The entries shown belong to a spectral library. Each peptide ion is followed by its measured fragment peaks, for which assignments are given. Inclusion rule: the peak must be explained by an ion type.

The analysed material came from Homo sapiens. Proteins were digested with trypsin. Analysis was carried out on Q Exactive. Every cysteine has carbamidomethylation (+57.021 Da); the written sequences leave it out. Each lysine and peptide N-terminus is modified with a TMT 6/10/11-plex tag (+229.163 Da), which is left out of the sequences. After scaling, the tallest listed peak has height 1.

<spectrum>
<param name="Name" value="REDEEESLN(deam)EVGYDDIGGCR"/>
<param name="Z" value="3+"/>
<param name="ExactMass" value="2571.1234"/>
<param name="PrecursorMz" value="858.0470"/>
<mz>136.075 158.092 175.119 230.170 315.673 380.195 449.192 509.237 543.747 552.752 562.276 613.314 630.341 666.808 677.302 731.330 742.355 792.331 888.428 955.391 1012.412 1017.467 1104.497 1111.483 1332.611 1333.611</mz>
<intensity>0.35 0.09 0.31 0.26 0.47 0.14 0.18 0.24 0.18 0.34 0.60 0.10 0.16 1.00 0.36 0.18 0.12 0.15 0.09 0.10 0.51 0.13 0.09 0.15 0.14 0.17</intensity>
<ann>"immonium Y" "y1-NH3" "y1" "intact tag" "b3^2" "b4^2" "y4" "b6^2" "b7-H2O^2" "b7^2" "y5" "b3-NH3" "b3" "b9^2" "y6" "b10^2" "b4-NH3" "y7" "b5" "y8" "y9" "b6" "b7" "y10" "b9" "b9 iso1"</ann>
</spectrum>
Posterior probability: 98%

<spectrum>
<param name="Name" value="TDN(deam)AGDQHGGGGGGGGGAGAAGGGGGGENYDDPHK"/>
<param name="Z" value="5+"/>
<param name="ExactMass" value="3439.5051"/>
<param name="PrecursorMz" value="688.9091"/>
<mz>110.071 115.050 136.076 172.072 187.071 229.093 230.170 235.119 257.171 305.697 376.275 446.244 513.334 559.277 561.271 563.752 592.263 610.387 620.773 649.283 677.794 706.305 725.414 734.815 763.326 791.836 804.356 827.354 840.440 855.865 932.413 1069.475</mz>
<intensity>0.20 0.07 0.06 0.08 0.07 0.07 0.29 0.07 0.22 0.33 0.54 0.17 0.27 0.08 0.44 0.07 0.07 1.00 0.08 0.16 0.24 0.19 0.08 0.15 0.17 0.68 0.28 0.07 0.09 0.18 0.14 0.09</intensity>
<ann>"immonium H" "internal-GG" "immonium Y" "internal-GGG" "internal-N(deam)A" "internal-GGGG" "intact tag" "internal-PH" "y2^2" "y3^2" "y1" "b2" "y2" "y7^2" "b3" "b9^2" "b10^2" "y3" "b11^2" "b12^2" "b13^2" "b14^2" "y4" "b15^2" "b16^2" "b17^2" "b6" "b18^2" "y5" "b19^2" "b7" "b8"</ann>
</spectrum>
Posterior probability: 99%